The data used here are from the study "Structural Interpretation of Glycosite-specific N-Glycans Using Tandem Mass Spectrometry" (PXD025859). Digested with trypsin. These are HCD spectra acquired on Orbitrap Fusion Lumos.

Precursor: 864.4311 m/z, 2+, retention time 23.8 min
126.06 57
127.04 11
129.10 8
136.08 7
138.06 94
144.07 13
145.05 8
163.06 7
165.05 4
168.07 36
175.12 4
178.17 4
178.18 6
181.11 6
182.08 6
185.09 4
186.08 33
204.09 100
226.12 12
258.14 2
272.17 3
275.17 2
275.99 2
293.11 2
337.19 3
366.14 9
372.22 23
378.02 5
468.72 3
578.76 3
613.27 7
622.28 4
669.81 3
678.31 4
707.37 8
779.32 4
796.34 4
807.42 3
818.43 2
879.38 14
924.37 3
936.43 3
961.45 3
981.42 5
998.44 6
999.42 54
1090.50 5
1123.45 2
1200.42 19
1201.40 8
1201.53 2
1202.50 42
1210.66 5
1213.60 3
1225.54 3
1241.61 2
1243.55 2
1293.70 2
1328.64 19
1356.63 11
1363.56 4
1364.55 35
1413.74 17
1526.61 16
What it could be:
1. DSHTRTTHYGSLPQK (fairly confident, 90%)
Mods: none | Elemental formula: C73H114N24O25 | Precursor mass error: +5.2 ppm | Share of listed intensity explained: 12% | Bond coverage: 5 of 14 | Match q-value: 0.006 | Protein match: Myelin basic protein (Mbp, P04370) | Species: Mus musculus | Observed mass: 1726.848 Da | Order not fixed by the main ion series: D1-H8, Y9-G10, Q14-K15
Ions assigned: 275.17: y2; 372.22: y3; 936.43: b8; 468.72: b8²⁺; 578.76: b10²⁺; 1243.55: b11; 622.28: b11²⁺; 1356.63: b12; 129.10: y1-H2O; 258.14: y2-NH3; 1225.54: b11-H2O; 613.27: b11-H2O²⁺; 669.81: b12-H2O²⁺; 1328.64: a12; 136.08: immonium Y